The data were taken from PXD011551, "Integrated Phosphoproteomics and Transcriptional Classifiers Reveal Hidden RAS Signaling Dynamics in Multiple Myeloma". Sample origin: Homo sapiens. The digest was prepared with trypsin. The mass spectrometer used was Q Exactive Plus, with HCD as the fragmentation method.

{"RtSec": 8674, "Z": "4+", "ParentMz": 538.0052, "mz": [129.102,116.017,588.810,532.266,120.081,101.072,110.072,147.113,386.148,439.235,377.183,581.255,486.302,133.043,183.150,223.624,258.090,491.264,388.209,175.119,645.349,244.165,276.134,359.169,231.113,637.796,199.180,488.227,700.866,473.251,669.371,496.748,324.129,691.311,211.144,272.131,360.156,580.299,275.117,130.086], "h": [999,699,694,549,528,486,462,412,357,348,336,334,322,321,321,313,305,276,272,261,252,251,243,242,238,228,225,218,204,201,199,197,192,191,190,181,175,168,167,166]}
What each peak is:
147.11	y1
486.30	y4
488.23	y8++
581.26	y10++
637.80	y11++
276.13	b2
377.18	b3
129.10	y1-H2O
130.09	y1-NH3
669.37	y6-H3PO4
439.24	y8-H3PO4++
496.75	y9-H3PO4++
532.27	y10-H3PO4++
588.81	y11-H3PO4++
645.35	y12-H3PO4++
359.17	b3-H2O
360.16	b3-NH3
101.07	a1
258.09	internal PC(+57.02)
324.13	internal ADH
386.15	internal PC(+57.02)Q
110.07	imm H
120.08	imm F
133.04	imm C(cam)
Rank 1: QFTPC(+57.02)QLLADHANS(+79.97)PNKK (0.99)
Molecular formula: C89H142N27O31PS; Precursor error: +4.3 ppm; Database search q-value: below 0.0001; Protein: Trifunctional enzyme subunit alpha, mitochondrial (HADHA, P40939); Taxon: Homo sapiens; Precursor neutral mass: 2147.992 Da; Stretches of unproven order: Q1-F2, P4-L7, A9-D10, H11-S14, P15-K17